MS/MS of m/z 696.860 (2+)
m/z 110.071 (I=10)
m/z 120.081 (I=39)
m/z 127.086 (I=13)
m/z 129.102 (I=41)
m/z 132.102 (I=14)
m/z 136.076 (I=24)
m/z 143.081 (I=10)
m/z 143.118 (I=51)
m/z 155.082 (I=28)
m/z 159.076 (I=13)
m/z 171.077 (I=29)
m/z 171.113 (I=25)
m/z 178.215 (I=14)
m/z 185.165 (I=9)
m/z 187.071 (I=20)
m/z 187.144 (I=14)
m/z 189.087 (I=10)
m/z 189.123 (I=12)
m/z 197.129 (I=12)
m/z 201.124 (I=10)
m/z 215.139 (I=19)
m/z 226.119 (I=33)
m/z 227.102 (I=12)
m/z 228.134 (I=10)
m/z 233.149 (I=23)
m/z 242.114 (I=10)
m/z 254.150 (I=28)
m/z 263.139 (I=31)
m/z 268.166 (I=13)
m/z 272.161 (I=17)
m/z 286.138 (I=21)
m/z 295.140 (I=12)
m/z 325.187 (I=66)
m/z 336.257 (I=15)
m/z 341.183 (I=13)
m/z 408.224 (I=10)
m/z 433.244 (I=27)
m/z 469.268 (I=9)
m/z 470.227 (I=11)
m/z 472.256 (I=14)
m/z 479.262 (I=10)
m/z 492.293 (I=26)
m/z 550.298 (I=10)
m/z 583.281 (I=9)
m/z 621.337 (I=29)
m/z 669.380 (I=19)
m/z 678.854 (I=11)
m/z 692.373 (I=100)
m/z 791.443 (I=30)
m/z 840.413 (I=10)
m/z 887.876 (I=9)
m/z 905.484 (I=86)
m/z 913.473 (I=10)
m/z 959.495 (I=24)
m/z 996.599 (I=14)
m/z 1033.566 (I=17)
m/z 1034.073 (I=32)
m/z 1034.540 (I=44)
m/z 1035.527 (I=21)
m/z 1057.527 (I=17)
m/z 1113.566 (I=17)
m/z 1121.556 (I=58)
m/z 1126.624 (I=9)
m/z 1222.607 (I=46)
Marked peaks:
| m/z | ion |
|---|---|
| 132.10 | y1+ +I |
| 189.12 | y2+ +G |
| 492.29 | y4+ +RF |
| 621.34 | y5+ +E |
| 692.37 | y6+ +A |
| 791.44 | y7+ +V |
| 905.48 | y8+ +N |
| 1121.56 | y10+ +SE |
| 1222.61 | y11+ +T |
| 171.11 | b2+ +GI |
| 272.16 | b3+ +T |
| 1057.53 | b10+ |
| 254.15 | b3-H2O+ |
| 341.18 | b4-H2O+ |
| 470.23 | b5-H2O+ |
| 143.12 | a2+ |
| 171.08 | internal-TS-H2O |
| 187.14 | internal-IT-CO |
| 189.09 | internal-TS |
| 197.13 | internal-IT-H2O |
| 215.14 | internal-IT |
| 120.08 | immonium F |
Peptide candidates:
#1 GITSENVAERFGI (prob. 99%)
Mods: none
Source protein: 3-ketoacyl-CoA thiolase, peroxisomal (ACAA1, P09110)
Protein positions: 182-194
Measured neutral mass: 1391.705 Da
Order taken from the database: G1-I2, S4-E5

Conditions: Species: Homo sapiens. Which protease was used? None; the peptides were measured undigested. Fragment spectra were generated by HCD and measured on Orbitrap Fusion Lumos.